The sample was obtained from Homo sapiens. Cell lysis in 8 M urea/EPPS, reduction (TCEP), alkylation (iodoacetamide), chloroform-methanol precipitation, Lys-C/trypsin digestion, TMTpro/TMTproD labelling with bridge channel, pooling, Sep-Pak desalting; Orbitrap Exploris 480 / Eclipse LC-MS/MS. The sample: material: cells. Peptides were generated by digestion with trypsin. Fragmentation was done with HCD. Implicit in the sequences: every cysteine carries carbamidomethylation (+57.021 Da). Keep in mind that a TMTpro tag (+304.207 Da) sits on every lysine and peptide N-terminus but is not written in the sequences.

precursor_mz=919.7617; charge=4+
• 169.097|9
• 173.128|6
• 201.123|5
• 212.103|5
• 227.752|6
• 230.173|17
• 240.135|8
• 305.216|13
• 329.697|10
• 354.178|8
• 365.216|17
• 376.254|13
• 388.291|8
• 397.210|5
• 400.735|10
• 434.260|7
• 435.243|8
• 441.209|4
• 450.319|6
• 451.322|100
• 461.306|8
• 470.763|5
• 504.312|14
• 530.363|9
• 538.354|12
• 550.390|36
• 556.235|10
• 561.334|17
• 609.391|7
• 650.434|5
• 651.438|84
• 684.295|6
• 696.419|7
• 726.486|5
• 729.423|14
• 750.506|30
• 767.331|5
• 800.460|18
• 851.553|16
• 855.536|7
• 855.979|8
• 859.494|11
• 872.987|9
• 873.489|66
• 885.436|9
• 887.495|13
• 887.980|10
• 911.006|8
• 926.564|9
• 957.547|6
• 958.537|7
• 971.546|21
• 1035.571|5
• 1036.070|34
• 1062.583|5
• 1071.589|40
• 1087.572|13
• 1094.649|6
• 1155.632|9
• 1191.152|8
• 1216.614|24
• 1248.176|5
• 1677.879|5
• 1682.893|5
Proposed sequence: AQGPAASAEEPKPVEAPAANSDQTVTVK - secure, 99%
Modifications: only the fixed ones
Monoisotopic mass: 3674.9937 Da
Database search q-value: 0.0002
Protein match: Brain acid soluble protein 1 (BASP1, P80723)
Residues: 199-226
Taxon: Homo sapiens
Measured neutral mass: 3675.018 Da
Explained peaks:
  169.097 PA internal
  173.128 TV-28 internal
  201.123 TV internal
  240.135 PAA internal
  305.216 cleaved tag
  354.178 QGPA internal
  376.254 b1
  397.210 PVEA internal
  441.209 PAANS internal
  451.322 y1
  504.312 b2
  530.363 PK internal
  550.390 y2
  556.235 PAANSD internal
  561.334 b3
  651.438 y3
  726.486 PKPV internal
  729.423 b5
  750.506 y4
  800.460 b6
  851.553 y5
  859.494 a7
  873.489 b12^2
  887.495 b7
  926.564 PKPVEA internal
  958.537 b8
  971.546 b14^2
  1036.070 b15^2
  1062.583 b16-18^2
  1071.589 b16^2
  1087.572 b9
  1094.649 y7
  1155.632 b18^2
  1191.152 b19^2
  1216.614 b10
  1248.176 b20^2